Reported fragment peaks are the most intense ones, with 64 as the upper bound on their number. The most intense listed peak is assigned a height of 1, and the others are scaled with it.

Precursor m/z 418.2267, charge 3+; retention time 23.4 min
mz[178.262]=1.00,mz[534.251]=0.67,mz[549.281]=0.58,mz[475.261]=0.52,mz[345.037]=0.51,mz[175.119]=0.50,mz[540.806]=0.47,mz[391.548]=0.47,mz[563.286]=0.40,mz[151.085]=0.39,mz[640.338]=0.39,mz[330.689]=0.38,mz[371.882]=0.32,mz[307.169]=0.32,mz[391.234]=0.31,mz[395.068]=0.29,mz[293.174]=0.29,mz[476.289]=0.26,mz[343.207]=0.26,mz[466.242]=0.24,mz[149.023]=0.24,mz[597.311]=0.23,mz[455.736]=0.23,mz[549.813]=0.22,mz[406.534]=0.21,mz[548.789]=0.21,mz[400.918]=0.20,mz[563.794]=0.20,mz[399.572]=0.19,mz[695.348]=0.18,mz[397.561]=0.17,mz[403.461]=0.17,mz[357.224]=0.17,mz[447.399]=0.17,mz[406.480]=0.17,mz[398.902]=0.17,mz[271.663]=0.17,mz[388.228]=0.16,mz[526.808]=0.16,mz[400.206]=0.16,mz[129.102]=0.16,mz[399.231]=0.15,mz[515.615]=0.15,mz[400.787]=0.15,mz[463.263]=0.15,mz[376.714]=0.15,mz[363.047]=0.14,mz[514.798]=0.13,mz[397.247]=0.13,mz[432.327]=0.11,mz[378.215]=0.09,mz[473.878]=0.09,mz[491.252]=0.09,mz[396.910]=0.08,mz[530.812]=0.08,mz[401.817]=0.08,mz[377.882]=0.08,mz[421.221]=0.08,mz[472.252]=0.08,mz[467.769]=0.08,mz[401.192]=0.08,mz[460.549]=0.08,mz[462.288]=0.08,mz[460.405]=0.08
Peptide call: RGWGRPAEAPR
Conf.: 90%
Formula: C54H85N21O14 | Calculated mass: 1251.6585 Da | Share of listed intensity explained: 15% | Precursor neutral mass: 1251.658 Da
Matched peaks:
175.119 y1
307.169 b5^2
343.207 y3
400.206 b3
455.736 b8^2
472.252 y4
491.252 b9^2
548.789 y10^2
640.338 y6

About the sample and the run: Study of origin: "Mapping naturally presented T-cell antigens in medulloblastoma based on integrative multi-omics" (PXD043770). In terms of species, the sample is from Homo sapiens. Experimental condition: material: brain tumor tissue; clinical group: medulloblastoma; extract: HLA class I immunoprecipitation (W6/32). The spectra come from peptides that were not subjected to protease digestion. Instrument used: Orbitrap Fusion Lumos. Fragmentation used: CID.